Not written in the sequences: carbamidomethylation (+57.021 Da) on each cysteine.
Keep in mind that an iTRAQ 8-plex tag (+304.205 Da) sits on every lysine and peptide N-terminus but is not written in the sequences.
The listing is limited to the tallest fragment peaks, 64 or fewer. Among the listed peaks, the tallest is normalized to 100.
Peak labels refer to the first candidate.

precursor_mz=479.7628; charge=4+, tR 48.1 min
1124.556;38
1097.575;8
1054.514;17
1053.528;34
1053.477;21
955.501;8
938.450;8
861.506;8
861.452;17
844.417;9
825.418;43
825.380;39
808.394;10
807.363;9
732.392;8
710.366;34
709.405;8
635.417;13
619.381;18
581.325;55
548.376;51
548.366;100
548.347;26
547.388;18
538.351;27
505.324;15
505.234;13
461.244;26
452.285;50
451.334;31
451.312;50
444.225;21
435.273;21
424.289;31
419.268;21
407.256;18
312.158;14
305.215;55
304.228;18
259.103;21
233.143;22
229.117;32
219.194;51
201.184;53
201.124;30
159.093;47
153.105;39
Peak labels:
451.312,y1
548.376,y2
452.285,b1
581.325,b2
710.366,b3
825.380,b4
1124.556,b7
424.289,a1
305.215,cleaved tag
Shortlist:
1. FEEDLDAMLPK [99%]
Formula: C72[13C]14H138N18[15N]2O26S | Precursor error: -0.1 ppm | Explained intensity: 31% | Bond coverage: 7 of 10 | Source protein: Formate dehydrogenase, mitochondrial (Ahy_A05g022553, A0A444Z225) | Protein's organism: Arachis hypogaea | Observed mass: 1915.022 Da | Order taken from the database: L5-A7, M8-L9

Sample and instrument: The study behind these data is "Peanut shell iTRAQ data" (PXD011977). Taxon: Arachis hypogaea. Experimental condition: run type: fraction series; material: shell; extract: high-pH reversed-phase peptide fraction; itraq channels: mixed treatment conditions. Proteins were digested with trypsin. Which instrument? TripleTOF 5600.